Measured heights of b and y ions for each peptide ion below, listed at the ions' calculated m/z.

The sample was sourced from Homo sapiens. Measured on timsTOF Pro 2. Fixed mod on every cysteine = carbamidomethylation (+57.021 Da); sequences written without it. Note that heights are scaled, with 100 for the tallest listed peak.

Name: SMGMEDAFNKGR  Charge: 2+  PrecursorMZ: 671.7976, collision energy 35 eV
m/z 219.080, intensità 38 "b2"
m/z 276.101, intensità 100 "b3"
m/z 360.235, intensità 37 "y3"
m/z 407.142, intensità 53 "b4"
m/z 474.278, intensità 30 "y4"
m/z 621.347, intensità 73 "y5"
m/z 692.384, intensità 89 "y6"
m/z 722.248, intensità 23 "b7"
m/z 807.411, intensità 62 "y7"
m/z 936.453, intensità 87 "y8"
m/z 1067.494, intensità 25 "y9"
m/z 1124.515, intensità 77 "y10"

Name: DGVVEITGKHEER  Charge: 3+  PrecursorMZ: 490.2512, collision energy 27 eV
m/z 272.124, intensità 14 "b3"
m/z 285.635, intensità 40 "y4^2"
m/z 304.162, intensità 37 "y2"
m/z 349.683, intensità 21 "y5^2"
m/z 371.193, intensità 7 "b4"
m/z 378.193, intensità 32 "y6^2"
m/z 428.717, intensità 60 "y7^2"
m/z 433.204, intensità 54 "y3"
m/z 485.259, intensità 100 "y8^2"
m/z 500.235, intensità 16 "b5"
m/z 549.781, intensità 89 "y9^2"
m/z 570.263, intensità 55 "y4"
m/z 599.315, intensità 96 "y10^2"
m/z 613.319, intensità 3 "b6"
m/z 648.849, intensità 15 "y11^2"
m/z 677.360, intensità 14 "y12^2"
m/z 698.358, intensità 26 "y5"
m/z 755.379, intensità 43 "y6"
m/z 856.427, intensità 55 "y7"
m/z 969.511, intensità 22 "y8"
m/z 1098.554, intensità 13 "y9"

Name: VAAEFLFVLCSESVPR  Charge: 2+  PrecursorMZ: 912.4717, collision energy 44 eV
m/z 242.150, intensità 13 "b3"
m/z 272.172, intensità 67 "y2"
m/z 371.193, intensità 96 "b4"
m/z 371.240, intensità 65 "y3"
m/z 458.272, intensità 29 "y4"
m/z 518.261, intensità 12 "b5"
m/z 587.315, intensità 79 "y5"
m/z 631.345, intensità 48 "b6"
m/z 674.347, intensità 88 "y6"
m/z 778.413, intensità 26 "b7"
m/z 834.377, intensità 45 "y7"
m/z 877.482, intensità 29 "b8"
m/z 947.461, intensità 100 "y8"
m/z 990.566, intensità 12 "b9"
m/z 1046.530, intensità 87 "y9"
m/z 1193.598, intensità 82 "y10"
m/z 1306.682, intensità 38 "y11"
m/z 1453.703, intensità 24 "b13"
m/z 1453.751, intensità 15 "y12"